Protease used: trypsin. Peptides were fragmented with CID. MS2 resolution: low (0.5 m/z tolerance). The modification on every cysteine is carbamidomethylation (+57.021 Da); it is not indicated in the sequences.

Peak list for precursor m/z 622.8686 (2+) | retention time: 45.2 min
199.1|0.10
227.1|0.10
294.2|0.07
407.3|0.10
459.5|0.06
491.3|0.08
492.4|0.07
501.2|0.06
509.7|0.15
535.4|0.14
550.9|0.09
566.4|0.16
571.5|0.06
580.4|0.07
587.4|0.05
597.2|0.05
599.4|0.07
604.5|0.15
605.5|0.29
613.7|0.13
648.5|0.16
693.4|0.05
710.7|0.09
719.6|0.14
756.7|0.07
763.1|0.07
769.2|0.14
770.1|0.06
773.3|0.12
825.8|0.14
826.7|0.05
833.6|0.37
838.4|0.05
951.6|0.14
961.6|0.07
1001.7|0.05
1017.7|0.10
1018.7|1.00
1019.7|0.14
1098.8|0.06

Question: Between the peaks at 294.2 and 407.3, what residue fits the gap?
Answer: Subtraction gives 113.1, which matches the residue mass of leucine or isoleucine (L/I) (113.1).

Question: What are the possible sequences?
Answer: LIGQNALQLFK - 99%

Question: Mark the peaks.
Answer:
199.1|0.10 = a2
227.1|0.10 = b2
294.2|0.07 = y2
407.3|0.10 = y3
459.5|0.06 = unassigned
491.3|0.08 = unassigned
492.4|0.07 = unassigned
501.2|0.06 = unassigned
509.7|0.15 = unassigned
535.4|0.14 = y4
550.9|0.09 = unassigned
566.4|0.16 = y10++
571.5|0.06 = unassigned
580.4|0.07 = b6-NH3
587.4|0.05 = unassigned
597.2|0.05 = unassigned
599.4|0.07 = unassigned
604.5|0.15 = unassigned
605.5|0.29 = unassigned
613.7|0.13 = prec-H2O++
648.5|0.16 = y5
693.4|0.05 = b7-NH3
710.7|0.09 = unassigned
719.6|0.14 = y6
756.7|0.07 = unassigned
763.1|0.07 = unassigned
769.2|0.14 = unassigned
770.1|0.06 = unassigned
773.3|0.12 = unassigned
825.8|0.14 = unassigned
826.7|0.05 = unassigned
833.6|0.37 = y7
838.4|0.05 = b8
951.6|0.14 = b9
961.6|0.07 = y8
1001.7|0.05 = y9-NH3
1017.7|0.10 = unassigned
1018.7|1.00 = y9
1019.7|0.14 = y9 isotope
1098.8|0.06 = b10

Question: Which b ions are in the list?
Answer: b2, b8, b9 and b10.

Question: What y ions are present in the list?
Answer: y2, y3, y4, y5, y6, y7, y8, y9 and y10.

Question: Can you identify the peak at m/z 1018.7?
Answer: The ion observed at m/z 1018.7 is y9. It represents the last 9 residues (GQNALQLFK), charge 1+.

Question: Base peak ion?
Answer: Assignment for m/z 1018.7: y9, i.e. the last 9 residues (GQNALQLFK), charge 1+.